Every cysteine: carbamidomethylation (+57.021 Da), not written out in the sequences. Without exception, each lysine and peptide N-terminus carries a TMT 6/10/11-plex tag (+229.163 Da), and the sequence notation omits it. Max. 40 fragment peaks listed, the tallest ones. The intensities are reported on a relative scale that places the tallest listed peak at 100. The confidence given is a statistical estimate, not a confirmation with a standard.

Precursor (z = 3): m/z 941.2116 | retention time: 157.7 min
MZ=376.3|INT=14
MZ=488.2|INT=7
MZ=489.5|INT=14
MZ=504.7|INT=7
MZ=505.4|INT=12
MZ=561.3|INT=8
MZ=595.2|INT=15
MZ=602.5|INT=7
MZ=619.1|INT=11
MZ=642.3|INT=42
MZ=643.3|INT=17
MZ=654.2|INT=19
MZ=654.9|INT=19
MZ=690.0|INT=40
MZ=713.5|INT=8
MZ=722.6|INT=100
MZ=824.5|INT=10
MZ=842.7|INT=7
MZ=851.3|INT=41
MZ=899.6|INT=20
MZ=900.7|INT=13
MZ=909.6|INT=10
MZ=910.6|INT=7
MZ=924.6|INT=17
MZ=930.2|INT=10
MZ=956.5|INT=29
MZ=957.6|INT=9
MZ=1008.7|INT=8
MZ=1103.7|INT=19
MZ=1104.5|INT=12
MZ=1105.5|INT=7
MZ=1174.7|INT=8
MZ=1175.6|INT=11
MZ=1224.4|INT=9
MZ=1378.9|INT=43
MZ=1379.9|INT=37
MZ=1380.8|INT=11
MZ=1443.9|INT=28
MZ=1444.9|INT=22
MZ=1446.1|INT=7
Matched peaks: y1 = 376.3 | y2 = 489.5 | y3 = 602.5 | b10 2+ = 619.1 | b4 = 642.3 | b4 isotope = 643.3 | b12 2+ = 690.0 | y12-H2O 2+ = 713.5 | y12 2+ = 722.6 | b15 2+ = 824.5 | y15 2+ or b16-H2O 2+ = 851.3 | y6 = 899.6 | y6 isotope = 900.7 | b7 = 909.6 | b7 isotope = 910.6 | b17-H2O 2+ = 924.6 | y7 = 956.5 | y7 isotope = 957.6 | b8 = 1008.7 | y8 = 1103.7 | y8 isotope = 1104.5 | y9 = 1174.7 | b12 = 1378.9 | b12 isotope = 1379.9 | y12 = 1443.9 | y12 isotope = 1444.9
Best hit: AELVPGLVLDAAPATAM[+15.9949]GPEAILK (confidence 99%)
Elemental formula: C122[13C]8H219N27[15N]2O37S | Calculated monoisotopic mass: 2820.6076 Da | Error: +1.9 ppm | Explained intensity: 80% | Bond coverage: 12 of 23 | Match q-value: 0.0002 | Species: Paratrimastix pyriformis | Neutral mass: 2820.613 Da

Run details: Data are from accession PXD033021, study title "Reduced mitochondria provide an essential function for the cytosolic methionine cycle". The sample was taken from Paratrimastix pyriformis. Sample conditions: material: cells; tmt channels: differential centrifugation subcellular fractions (LOPIT). The proteins had been digested by trypsin. Fragmentation was carried out by CID, with Orbitrap Fusion as the instrument. Fragment masses are of low resolution, good to about 0.5 m/z.